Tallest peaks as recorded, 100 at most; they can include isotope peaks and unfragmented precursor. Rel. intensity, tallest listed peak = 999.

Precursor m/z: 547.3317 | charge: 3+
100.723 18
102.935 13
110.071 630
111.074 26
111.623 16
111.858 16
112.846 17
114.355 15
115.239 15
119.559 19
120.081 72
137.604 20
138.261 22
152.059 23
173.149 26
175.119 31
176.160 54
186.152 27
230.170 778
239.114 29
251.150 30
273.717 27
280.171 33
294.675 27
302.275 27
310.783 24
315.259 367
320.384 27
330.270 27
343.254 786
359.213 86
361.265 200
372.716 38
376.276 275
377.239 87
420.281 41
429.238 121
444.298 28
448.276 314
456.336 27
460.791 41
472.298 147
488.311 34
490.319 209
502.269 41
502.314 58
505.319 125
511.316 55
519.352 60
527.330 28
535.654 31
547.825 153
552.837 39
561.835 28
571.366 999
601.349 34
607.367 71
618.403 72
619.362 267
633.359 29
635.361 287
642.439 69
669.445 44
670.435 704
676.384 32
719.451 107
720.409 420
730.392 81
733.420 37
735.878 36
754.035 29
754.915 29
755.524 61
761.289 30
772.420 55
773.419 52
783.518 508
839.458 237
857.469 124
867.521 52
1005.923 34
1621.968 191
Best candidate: (tmt)-LLDVIHTENK(tmt)
Posterior probability: 0.99
Elemental formula: C68[13C]8H128N16[15N]2O21 | Theoretical neutral mass: 1638.9711 Da | Mass error: +1.4 ppm | Explained intensity: 67% | Taxon: Canis lupus | Order not fixed by the main ion series: none
Peak labels:
110.071 → Imm-H
111.074 → Imm-H M+1
230.170 → whole tag
239.114 → int. HT
251.150 → int. IH
315.259 → a1
343.254 → b1
376.276 → y1
429.238 → y5++
456.336 → b2
460.791 → b6++
490.319 → y2
502.314 → b7-H2O++
511.316 → b7++
571.366 → b3
601.349 → y3-H2O
619.362 → y3
642.439 → a4
670.435 → b4
720.409 → y4
755.524 → a5
783.518 → b5
839.458 → y5-H2O
857.469 → y5

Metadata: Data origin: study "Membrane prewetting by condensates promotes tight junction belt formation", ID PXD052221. Sample from Canis lupus familiaris. Experimental condition: strain: MDCK-II. The proteins underwent trypsin digestion. MS/MS acquired on Orbitrap Fusion Lumos.